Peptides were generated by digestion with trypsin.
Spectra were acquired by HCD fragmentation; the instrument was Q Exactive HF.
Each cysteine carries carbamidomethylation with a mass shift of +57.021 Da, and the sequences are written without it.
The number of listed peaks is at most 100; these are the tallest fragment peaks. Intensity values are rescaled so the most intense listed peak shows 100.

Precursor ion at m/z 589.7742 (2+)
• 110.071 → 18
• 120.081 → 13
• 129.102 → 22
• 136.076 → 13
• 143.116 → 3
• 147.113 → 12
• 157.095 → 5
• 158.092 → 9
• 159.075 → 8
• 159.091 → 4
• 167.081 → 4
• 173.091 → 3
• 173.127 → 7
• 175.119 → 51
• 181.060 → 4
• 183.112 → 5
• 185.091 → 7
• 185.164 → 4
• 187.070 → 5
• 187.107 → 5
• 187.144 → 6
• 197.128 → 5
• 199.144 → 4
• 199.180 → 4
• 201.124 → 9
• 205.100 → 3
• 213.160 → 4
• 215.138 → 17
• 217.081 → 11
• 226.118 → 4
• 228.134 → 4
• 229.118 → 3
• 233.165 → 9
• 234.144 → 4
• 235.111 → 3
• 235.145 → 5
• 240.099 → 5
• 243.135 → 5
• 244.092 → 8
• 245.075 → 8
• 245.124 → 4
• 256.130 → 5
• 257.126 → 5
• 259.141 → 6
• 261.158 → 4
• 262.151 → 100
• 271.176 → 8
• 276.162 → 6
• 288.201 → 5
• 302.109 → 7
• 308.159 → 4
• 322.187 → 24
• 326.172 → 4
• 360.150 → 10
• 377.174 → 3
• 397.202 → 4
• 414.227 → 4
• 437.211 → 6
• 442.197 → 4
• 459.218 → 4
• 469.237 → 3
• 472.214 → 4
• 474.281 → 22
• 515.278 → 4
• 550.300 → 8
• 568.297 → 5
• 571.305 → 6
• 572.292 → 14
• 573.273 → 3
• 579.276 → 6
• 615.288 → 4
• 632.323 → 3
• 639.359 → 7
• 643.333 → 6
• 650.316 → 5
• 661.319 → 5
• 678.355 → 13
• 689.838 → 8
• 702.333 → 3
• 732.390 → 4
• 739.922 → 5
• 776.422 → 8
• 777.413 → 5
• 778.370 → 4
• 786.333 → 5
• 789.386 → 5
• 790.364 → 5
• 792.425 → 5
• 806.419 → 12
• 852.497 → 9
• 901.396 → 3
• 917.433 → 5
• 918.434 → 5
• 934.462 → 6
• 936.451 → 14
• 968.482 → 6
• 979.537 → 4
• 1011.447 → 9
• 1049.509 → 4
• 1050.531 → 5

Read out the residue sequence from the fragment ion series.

The 2+ precursor at m/z 589.7742 corresponds to a neutral mass of 1177.534 Da.

y series read C-terminus first; origin at water plus a proton (19.018):
y1 175.119: +156.101 = R
y2 322.187: +147.068 = F
y3 437.211: +115.024 = D
y4 550.300: +113.089 = L/I
y5 678.355: +128.055 = Q
y6 806.419: +128.064 = Q
y7 934.462: +128.043 = Q
From the final y ion to the whole peptide (MH+): 244.08 = a gap (could be D + E, or M(+15.99) + P, in either order)

Result: {244.08}QQQLDFR, incomplete where a mass is shown. Read L as L or I.

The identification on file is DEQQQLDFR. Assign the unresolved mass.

244.08 = DE (calculated 244.070)
The peptide's calculated mass is 1177.536 Da.

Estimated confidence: 0.99
What each peak is:
m/z 175.12: y1+
m/z 322.19: y2+
m/z 437.21: y3+
m/z 550.30: y4+
m/z 678.36: y5+
m/z 806.42: y6+
m/z 934.46: y7+
m/z 245.08: b2+
m/z 158.09: y1-NH3+
m/z 661.32: y5-NH3+
m/z 789.39: y6-NH3+
m/z 917.43: y7-NH3+
m/z 217.08: a2+
m/z 120.08: immonium F
m/z 918.43: y7-NH3+ iso1